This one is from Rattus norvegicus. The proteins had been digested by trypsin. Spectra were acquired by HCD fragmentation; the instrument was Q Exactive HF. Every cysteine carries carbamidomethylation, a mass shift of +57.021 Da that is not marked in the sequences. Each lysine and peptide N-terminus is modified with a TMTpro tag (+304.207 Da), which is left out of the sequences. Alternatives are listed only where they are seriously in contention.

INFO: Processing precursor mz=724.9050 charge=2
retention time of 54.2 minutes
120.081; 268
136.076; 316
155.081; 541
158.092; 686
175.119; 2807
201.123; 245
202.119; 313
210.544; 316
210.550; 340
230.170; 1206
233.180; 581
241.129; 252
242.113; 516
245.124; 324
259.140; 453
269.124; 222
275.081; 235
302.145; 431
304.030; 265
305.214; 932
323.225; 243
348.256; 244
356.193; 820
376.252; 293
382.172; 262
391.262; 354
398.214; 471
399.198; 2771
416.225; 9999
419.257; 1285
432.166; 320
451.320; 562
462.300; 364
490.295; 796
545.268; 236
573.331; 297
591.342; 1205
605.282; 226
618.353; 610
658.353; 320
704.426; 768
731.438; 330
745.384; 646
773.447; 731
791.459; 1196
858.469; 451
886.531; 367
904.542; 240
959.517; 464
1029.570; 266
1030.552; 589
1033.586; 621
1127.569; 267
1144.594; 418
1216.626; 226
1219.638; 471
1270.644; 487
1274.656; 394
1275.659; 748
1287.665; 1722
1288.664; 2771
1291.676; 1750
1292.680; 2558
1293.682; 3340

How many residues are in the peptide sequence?
11 residues in total.

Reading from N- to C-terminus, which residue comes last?
The residue is arginine (R).

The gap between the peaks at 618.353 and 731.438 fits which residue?
The separation is 113.085, consistent with leucine or isoleucine (L/I) at residue mass 113.084.

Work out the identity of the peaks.
158.092: y1-NH3+; 175.119: y1+; 305.214: whole tag; 348.256: a1+; 356.193: int. GANI; 376.252: b1+; 416.225: y7++; 432.166: y3-NH3+; 605.282: y5+; 618.353: b4+; 731.438: b5+

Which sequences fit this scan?
AGANIIGVNCR
Posterior probability: 0.95

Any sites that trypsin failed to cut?
None were missed.